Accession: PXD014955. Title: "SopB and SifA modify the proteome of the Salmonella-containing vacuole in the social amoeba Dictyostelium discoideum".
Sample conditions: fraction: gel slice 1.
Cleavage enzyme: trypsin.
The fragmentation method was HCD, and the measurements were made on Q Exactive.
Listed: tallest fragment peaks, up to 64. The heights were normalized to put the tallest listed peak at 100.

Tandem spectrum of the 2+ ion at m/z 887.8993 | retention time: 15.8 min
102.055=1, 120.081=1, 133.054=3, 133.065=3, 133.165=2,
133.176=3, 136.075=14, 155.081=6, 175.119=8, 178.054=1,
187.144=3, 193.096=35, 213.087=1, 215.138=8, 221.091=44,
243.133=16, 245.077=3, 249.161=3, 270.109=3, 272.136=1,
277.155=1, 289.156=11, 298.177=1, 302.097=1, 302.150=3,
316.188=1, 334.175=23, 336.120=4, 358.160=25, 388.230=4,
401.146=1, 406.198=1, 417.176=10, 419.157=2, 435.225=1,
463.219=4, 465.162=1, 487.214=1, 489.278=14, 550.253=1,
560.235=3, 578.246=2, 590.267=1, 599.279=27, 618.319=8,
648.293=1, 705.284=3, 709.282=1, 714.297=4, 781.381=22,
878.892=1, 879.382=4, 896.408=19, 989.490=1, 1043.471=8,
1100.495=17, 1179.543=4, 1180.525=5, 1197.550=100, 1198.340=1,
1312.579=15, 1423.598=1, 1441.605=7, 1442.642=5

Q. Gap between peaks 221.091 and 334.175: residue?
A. Spacing 113.084 -> leucine or isoleucine (L/I), residue mass 113.084.

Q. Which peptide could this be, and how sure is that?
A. GYLEDPGFDYETVNR
Conf.: 99%

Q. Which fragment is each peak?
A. {"102.055": "imm. E", "120.081": "imm. F", "136.075": "imm. Y", "155.081": "int PG", "175.119": "y1", "193.096": "a2", "213.087": "int DP", "215.138": "int LE-28", "221.091": "b2", "243.133": "int LE", "245.077": "int ED", "249.161": "int YL-28", "270.109": "int DPG", "272.136": "y2-17", "277.155": "int YL", "289.156": "y2", "302.150": "int PGF", "334.175": "b3", "358.160": "int LED", "388.230": "y3", "406.198": "int YLE", "417.176": "int DPGF", "435.225": "a4", "463.219": "b4", "489.278": "y4", "550.253": "a5", "560.235": "b5-18", "578.246": "b5", "590.267": "y10-18^2", "599.279": "y10^2", "618.319": "y5", "709.282": "int PGFDYE", "714.297": "b7-18", "781.381": "y6", "878.892": "precursor-18^2", "879.382": "b8", "896.408": "y7", "1043.471": "y8", "1100.495": "y9", "1179.543": "y10-18", "1180.525": "y10-17", "1197.550": "y10", "1312.579": "y11", "1423.598": "y12-18", "1441.605": "y12"}

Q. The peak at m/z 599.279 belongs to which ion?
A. The peak at m/z 599.279 is assigned to y10^2, which represents the last 10 residues (PGFDYETVNR), charge 2+.

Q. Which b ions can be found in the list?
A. b2, b3, b4, b5 and b8.

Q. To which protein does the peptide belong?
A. Dynein heavy chain, cytoplasmic (dhcA, P34036, Dictyostelium discoideum), residues 3455 to 3469.

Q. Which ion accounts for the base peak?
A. You are looking at y10 at m/z 1197.550, which corresponds to the last 10 residues (PGFDYETVNR), charge 1+.